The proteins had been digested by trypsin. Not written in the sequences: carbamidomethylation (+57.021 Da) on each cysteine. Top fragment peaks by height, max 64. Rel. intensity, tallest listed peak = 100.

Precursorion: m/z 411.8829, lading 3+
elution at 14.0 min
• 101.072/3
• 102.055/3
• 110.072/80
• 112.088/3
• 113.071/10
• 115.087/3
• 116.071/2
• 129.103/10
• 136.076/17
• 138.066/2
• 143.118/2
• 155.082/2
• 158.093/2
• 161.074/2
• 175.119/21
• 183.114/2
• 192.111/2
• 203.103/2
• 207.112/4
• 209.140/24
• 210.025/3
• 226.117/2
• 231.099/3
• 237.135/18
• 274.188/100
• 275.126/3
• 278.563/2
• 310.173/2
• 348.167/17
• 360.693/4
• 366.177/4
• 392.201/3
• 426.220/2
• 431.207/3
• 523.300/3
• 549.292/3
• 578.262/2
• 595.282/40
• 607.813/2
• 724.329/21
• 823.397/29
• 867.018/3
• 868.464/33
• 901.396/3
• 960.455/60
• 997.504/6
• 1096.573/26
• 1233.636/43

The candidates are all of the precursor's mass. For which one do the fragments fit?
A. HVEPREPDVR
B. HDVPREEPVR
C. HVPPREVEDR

Choose A, HVEPREPDVR. The number of matched b and y ions is 9 for A, 4 for B and 4 for C.

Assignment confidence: 99%
Annotation: 102.055 [E immonium], 110.072 [H immonium], 112.088 [R-17 immonium], 158.093 [y1-17], 175.119 [y1], 209.140 [a2], 237.135 [b2], 274.188 [y2], 310.173 [b5^2], 348.167 [b3-18], 366.177 [b3], 426.220 [y7-17^2], 595.282 [internal PREPD], 868.464 [y7], 960.455 [b8], 997.504 [y8], 1096.573 [y9], 1233.636 [prec]